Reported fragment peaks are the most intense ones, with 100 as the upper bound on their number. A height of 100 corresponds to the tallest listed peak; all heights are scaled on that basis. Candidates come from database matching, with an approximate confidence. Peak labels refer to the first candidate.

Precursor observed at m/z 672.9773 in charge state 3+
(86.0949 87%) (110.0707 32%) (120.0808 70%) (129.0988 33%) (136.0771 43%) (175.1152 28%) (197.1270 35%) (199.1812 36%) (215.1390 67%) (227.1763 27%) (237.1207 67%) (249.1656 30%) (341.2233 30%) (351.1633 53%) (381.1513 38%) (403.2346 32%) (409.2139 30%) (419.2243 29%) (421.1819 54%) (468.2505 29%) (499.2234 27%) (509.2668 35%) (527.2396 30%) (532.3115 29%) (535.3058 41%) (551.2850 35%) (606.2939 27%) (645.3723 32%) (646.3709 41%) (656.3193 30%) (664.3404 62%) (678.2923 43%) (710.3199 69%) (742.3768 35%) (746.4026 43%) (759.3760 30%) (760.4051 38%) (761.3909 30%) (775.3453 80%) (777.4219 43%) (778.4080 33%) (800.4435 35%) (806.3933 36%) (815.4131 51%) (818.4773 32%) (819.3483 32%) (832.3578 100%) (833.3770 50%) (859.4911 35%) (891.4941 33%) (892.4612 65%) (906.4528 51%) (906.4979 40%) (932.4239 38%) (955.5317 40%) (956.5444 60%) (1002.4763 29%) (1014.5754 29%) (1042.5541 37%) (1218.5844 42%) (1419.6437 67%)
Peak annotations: 421.1819 (y4) | 678.2923 (y6 +EQ) | 775.3453 (y7 +P) | 832.3578 (y8 +G) | 1002.4763 (y10 +AV) | 833.3770 (y16++) | 237.1207 (a2) | 120.0808 (imm. F) | 136.0771 (imm. Y)
First choice: TYSVGVC[Carbamidomethyl]TFAVGPEQGGC[Carbamidomethyl]K
Confidence: 90%
Modifications: carbamidomethylation on C7 and carbamidomethylation on C18
Chemical formula: C86H133N23O29S2
Error: +1.0 ppm
Explained intensity: 21%
Backbone bonds with an ion: 6 of 18
Observed mass: 2015.910 Da

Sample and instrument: The sample analysed here came from Homo sapiens. Experimental condition: strain: 414C2 induced pluripotent stem cell line; material: cells. The peptides come from proteins digested with trypsin. The mass spectrometer was TripleTOF 5600.